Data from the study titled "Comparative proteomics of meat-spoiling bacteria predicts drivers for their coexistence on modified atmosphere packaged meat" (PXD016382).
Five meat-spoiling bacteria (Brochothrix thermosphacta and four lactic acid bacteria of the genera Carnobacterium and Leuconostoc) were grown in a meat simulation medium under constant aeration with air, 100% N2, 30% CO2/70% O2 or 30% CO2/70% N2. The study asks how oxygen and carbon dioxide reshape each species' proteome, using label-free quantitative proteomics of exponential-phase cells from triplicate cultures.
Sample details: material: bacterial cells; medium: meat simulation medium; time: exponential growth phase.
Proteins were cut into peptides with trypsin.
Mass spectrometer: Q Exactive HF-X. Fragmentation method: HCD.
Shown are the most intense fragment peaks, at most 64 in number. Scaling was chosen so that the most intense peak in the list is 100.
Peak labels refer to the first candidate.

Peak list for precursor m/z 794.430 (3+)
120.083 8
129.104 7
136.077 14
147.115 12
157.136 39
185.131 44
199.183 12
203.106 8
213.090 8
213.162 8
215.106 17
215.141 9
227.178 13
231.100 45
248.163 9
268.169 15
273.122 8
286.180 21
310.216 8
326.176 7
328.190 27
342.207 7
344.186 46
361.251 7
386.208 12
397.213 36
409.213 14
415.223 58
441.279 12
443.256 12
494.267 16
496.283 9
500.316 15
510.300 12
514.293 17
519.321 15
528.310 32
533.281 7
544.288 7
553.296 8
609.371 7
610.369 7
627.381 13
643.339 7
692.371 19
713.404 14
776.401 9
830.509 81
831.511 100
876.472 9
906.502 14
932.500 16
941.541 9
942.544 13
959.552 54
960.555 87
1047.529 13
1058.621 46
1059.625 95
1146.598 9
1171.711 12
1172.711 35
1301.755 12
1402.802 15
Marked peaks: {"147.115": "y1", "397.213": "y3", "494.267": "y4", "692.371": "y6", "906.502": "y8", "510.300": "y9++", "713.404": "b6", "876.472": "b7", "553.296": "b9++", "129.104": "y1-H2O", "776.401": "y7-NH3", "544.288": "b9-H2O++", "136.077": "immonium Y"}
Call: HYLVSLYQTADALITPTPYSK (fairly confident, 90%)
Formula: C111H169N25O33; Monoisotopic mass: 2380.2315 Da; Intensity explained: 13%; Bonds covered: 9 of 20; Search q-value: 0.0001; Taxon: Leuconostoc gelidum; Stretches of unproven order: H1-L6, Q8-T9, A10-A12, I14-T15, P16-T17, Y19-S20
Likely interfering peptide: DVLLVDPMLATGGSAK, 2+, precursor 793.94. Ions: b2 215.106, b3 328.190, b4 441.279, y10 932.500, y11 1047.529, y12 1146.598